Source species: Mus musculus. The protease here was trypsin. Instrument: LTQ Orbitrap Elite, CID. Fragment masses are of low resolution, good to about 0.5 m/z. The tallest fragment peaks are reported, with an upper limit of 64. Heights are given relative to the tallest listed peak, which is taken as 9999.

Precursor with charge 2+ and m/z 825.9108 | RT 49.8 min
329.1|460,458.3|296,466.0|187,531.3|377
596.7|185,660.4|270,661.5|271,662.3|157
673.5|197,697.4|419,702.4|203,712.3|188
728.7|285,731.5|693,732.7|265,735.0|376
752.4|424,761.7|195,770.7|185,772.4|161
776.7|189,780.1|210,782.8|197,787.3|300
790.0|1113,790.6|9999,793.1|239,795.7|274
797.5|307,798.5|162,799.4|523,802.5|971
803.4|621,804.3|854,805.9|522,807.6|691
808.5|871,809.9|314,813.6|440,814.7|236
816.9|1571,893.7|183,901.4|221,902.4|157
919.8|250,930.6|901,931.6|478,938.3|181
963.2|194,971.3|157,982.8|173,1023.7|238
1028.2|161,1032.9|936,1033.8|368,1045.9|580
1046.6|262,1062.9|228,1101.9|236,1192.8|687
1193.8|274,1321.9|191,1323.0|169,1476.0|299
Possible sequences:
1. [+43.0058]-SQAEFDKAAEEVKR [80%]
Measured neutral mass: 1649.807 Da
Ions assigned:
y4+ 531.3
y5+ 660.4
y6+ 731.5
y7+ 802.5
y8+ 930.6
y10+ 1192.8
y11++ 661.5
parent-H2O++ 816.9
y6+ isotope 732.7
y7+ isotope 803.4
y8+ isotope 931.6
y10+ isotope 1193.8